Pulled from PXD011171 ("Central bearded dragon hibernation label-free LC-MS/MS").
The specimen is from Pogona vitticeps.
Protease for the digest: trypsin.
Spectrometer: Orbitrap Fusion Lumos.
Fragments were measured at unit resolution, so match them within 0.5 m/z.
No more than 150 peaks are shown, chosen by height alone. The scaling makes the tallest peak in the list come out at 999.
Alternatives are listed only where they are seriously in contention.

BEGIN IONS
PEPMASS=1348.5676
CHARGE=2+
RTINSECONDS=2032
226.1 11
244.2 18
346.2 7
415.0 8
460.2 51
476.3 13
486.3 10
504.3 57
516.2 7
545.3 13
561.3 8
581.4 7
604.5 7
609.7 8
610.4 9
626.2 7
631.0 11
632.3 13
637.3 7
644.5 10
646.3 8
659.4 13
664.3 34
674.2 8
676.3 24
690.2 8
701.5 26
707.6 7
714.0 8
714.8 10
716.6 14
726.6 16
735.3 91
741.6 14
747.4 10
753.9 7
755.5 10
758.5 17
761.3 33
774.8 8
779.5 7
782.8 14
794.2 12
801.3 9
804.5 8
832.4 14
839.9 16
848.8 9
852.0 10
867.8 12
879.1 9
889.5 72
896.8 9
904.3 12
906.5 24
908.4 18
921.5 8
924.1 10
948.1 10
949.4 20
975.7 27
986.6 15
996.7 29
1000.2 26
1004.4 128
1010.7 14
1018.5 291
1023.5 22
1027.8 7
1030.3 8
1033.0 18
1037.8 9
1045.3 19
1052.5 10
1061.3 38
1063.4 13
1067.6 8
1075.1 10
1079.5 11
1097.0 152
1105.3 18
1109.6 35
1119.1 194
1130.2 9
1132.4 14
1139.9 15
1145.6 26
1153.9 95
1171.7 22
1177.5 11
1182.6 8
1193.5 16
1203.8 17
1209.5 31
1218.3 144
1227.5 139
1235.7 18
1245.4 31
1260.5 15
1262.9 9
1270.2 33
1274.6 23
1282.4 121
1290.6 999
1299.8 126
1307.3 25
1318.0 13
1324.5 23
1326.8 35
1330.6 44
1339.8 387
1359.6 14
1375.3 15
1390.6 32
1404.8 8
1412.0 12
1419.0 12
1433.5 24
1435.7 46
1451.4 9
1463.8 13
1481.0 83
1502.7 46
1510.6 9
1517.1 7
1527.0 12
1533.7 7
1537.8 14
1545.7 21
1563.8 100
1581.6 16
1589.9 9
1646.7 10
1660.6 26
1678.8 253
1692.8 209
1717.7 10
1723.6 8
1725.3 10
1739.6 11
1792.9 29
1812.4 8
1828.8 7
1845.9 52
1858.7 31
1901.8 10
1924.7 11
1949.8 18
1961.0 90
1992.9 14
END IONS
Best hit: KMEDC(cam)APADSRESSQPC(cam)ATDSEKP (confidence 99%)
Modified residues: carbamidomethylation on C5 and carbamidomethylation on C17
Intensity explained: 52%
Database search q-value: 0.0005
Source protein: Alpha-2-antiplasmin (SERPINF2, A0A6J0UEP6)
Taxon: Pogona vitticeps
Stretches of unproven order: K1-D4, P7-D9, S10-R11, S13-Q15, P16-A18, T19-D20, S21-K23
Fragment matches:
b23++: 1290.6
p-H2O++: 1339.8
b9: 1018.5
y15: 1678.8
b15: 1692.8
b20++: 1119.1
y20++: 1097.0
y9: 1004.4
b6: 735.3
y8-H2O: 889.5
b4: 504.3
y4: 460.2
y13: 1435.7
b5: 664.3
b12: 1390.6
y21-H2O++: 1145.6
y6: 676.3